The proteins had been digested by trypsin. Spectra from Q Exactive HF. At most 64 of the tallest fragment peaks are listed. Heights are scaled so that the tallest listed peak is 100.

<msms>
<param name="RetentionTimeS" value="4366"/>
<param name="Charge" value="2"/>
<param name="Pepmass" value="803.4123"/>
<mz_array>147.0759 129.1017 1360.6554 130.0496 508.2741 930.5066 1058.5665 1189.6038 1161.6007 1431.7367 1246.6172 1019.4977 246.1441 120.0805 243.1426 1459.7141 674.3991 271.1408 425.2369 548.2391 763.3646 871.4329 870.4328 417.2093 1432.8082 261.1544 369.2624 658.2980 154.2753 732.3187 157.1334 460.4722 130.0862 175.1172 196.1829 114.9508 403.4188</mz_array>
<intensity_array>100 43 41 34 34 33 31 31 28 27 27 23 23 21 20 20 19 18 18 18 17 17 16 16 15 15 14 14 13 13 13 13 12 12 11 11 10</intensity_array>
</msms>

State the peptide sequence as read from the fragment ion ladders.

The precursor m/z of 803.4123 at charge 2+ translates to a neutral mass of 1604.810 Da.

Beginning at water plus a proton (19.018), read the y ions from the C-terminus:
y1 147.0759: +128.0581 = Q
y2 246.1441: +99.0682 = V
y? 417.2093: +171.0652 = a gap that could be G + N
y? 548.2391: +131.0298 = M
How far from the last y ion to MH+? 1057.58 = residues not identified by this step

We read the b series from the N-terminus, starting from a proton (1.007):
b? 369.2624: +368.2551 = residues not identified by this step
b? 674.3991: +305.1367 = residues not identified by this step
b? 930.5066: +256.1075 = possibly Q + Q
b? 1058.5665: +128.0599 = Q
b? 1189.6038: +131.0373 = M
b? 1246.6172: +57.0134 = G
b? 1360.6554: +114.0382 = possibly N, or G + G
b? 1459.7141: +99.0587 = V
MH+ less water exceeds the last b ion by 128.09, corresponding to Q

Reading, N- to C-terminus: <gap 368.2551><gap 305.1367><gap 256.1075>QMG<gap 114.0382>VQ (unresolved stretches are given as masses).

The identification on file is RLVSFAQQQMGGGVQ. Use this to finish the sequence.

Gap 368.2551 -> RLV (368.254)
Gap 305.1367 -> SFA (305.138)
Gap 256.1075 -> QQ (256.117)
Gap 114.0382 -> GG (114.043)
Its calculated mass is 1604.809 Da, and the precursor gives 1604.810.

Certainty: 0.99
Annotation: 120.0805: immonium F; 130.0496: y1-NH3; 147.0759: y1; 246.1441: y2; 369.2624: b3; 417.2093: y5; 548.2391: y6; 674.3991: b6; 930.5066: b8; 1058.5665: b9; 1189.6038: b10; 1246.6172: b11; 1360.6554: b13; 1431.7367: a14; 1459.7141: b14